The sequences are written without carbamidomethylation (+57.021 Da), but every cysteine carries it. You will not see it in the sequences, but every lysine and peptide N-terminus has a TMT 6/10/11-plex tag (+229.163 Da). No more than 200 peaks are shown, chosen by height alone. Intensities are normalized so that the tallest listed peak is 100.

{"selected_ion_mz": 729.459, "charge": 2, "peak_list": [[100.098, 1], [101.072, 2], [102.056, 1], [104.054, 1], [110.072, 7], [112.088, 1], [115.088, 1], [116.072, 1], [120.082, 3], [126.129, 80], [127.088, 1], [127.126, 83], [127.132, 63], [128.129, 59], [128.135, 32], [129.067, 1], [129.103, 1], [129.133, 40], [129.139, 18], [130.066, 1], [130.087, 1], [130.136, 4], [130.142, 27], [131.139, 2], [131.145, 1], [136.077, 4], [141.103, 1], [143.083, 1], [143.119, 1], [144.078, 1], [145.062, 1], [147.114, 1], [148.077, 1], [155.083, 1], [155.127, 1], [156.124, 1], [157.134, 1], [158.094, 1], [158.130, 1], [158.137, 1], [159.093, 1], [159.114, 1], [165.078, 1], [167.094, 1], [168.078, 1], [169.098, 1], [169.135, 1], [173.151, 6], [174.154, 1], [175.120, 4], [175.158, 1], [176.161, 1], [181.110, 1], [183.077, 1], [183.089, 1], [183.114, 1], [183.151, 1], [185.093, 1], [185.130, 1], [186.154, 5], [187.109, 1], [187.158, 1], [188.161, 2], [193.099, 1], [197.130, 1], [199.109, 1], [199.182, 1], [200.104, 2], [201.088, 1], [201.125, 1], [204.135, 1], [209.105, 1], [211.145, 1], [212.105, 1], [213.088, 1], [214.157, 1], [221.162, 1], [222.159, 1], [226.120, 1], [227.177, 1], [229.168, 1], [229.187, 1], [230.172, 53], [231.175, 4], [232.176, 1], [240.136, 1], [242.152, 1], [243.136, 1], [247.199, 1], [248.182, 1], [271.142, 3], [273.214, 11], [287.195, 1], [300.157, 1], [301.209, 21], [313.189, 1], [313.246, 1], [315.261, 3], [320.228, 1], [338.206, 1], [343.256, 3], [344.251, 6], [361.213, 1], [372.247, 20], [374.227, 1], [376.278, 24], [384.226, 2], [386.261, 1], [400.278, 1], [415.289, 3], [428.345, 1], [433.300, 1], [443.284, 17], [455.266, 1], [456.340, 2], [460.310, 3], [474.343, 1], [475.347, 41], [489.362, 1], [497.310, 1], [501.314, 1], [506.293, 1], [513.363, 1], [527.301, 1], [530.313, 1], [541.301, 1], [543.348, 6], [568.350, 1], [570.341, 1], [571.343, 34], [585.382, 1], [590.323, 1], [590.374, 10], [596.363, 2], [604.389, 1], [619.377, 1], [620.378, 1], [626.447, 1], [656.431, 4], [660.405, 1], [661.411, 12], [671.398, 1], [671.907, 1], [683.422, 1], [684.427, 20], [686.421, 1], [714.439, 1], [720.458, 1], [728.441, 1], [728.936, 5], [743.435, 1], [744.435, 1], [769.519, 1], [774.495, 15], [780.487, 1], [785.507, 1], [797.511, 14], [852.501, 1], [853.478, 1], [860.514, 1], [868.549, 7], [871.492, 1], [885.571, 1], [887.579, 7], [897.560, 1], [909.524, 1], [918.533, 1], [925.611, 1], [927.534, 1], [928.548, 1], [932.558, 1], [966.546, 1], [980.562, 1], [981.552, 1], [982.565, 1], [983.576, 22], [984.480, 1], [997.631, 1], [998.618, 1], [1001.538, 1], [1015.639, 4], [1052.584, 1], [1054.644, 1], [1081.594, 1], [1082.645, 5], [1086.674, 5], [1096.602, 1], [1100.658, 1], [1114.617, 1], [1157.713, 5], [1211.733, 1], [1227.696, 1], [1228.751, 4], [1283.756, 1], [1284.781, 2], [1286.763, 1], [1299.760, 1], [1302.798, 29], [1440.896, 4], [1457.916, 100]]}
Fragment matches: 376.278 y1 +K, 475.347 y2 +V, 590.374 y3 +D, 661.411 y4 +A, 774.495 y5 +L, 887.579 y6 +I, 1015.639 y7 +Q, 1086.674 y8 +A, 1157.713 y9 +A, 301.209 b1 +A, 372.247 b2 +A, 443.284 b3 +A, 571.343 b4 +Q, 684.427 b5 +I, 797.511 b6 +L, 868.549 b7 +A, 983.576 b8 +D, 1082.645 b9 +V, 997.631 y7-H2O, 998.618 y7-NH3, 780.487 b6-NH3, 966.546 b8-NH3, 273.214 a1, 344.251 a2, 415.289 a3, 543.348 a4, 656.431 a5, 769.519 a6, 1054.644 a9, 720.458 p-H2O++, 1457.916 p, 115.088 internal AA-CO, 143.083 internal AA, 157.134 internal LA-CO, 185.130 internal LA, 199.182 internal IL-CO, 200.104 internal AQ, 214.157 internal QI-CO, 227.177 internal IL, 242.152 internal QI, 271.142 internal AAQ, 300.157 internal LAD, 313.189 internal AQI, 384.226 internal AAQI, 101.072 immonium Q, 230.172 tag ion, 126.129 reporter, 127.126 reporter, 127.132 reporter, 128.129 reporter, 128.135 reporter, 129.133 reporter, 129.139 reporter, 130.136 reporter, 130.142 reporter, 131.139 reporter, 131.145 reporter, 231.175 tag ion M+1, 232.176 tag ion M+2
First choice: AAAQILADVK
How sure: very strong
Calculated mass: 1456.9019 Da
Bonds covered: 9 of 9
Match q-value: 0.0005
Protein: Histidinol dehydrogenase (hisD, Q0K687)
Position in protein: 42-51
Order taken from the database: none

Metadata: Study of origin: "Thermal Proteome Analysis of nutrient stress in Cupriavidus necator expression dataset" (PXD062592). Sample source (organism): Cupriavidus necator H16. Sample conditions: strain: H16; material: cells. Enzymatic digestion was performed using trypsin. Which instrument? Q Exactive. Fragment peaks have been charge-reduced to 1+ wherever their charge could be determined.